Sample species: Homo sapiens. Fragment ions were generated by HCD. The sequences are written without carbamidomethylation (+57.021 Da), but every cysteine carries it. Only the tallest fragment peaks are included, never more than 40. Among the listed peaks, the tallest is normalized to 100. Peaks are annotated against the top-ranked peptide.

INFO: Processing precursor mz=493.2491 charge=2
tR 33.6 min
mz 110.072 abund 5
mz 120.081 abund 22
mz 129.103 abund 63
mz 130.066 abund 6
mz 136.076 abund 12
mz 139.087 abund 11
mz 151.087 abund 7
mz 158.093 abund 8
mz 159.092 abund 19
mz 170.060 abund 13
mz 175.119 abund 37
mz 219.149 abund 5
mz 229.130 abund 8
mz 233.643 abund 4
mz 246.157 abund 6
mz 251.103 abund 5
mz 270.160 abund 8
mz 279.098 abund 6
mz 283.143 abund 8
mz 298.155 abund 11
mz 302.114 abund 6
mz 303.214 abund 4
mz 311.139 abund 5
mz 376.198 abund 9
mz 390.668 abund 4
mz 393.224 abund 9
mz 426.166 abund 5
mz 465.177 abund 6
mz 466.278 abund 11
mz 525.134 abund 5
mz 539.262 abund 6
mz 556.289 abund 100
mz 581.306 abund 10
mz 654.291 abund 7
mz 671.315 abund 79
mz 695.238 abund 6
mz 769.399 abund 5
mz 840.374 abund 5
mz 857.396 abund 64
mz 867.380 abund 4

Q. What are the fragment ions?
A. 120.081 is immonium F | 136.076 is immonium Y | 158.093 is y1-NH3 | 159.092 is immonium W | 175.119 is y1 | 229.130 is y2-NH3 | 246.157 is y2 | 251.103 is int DY-CO | 279.098 is int DY | 283.143 is int YF-CO | 298.155 is b2-NH3 | 302.114 is int WD | 311.139 is int YF | 376.198 is y3-NH3 | 393.224 is y3 | 426.166 is int DYF | 465.177 is int WDY | 539.262 is y4-NH3 | 556.289 is y4 | 654.291 is y5-NH3 | 671.315 is y5 | 840.374 is y6-NH3 | 857.396 is y6

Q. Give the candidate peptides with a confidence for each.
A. KWDYFAR
Certainty: very high, 99%
Alternative assignments: nothing close

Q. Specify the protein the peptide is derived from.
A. Deoxynucleoside triphosphate triphosphohydrolase SAMHD1 (SAMHD1, Q9Y3Z3), residues 312 to 318.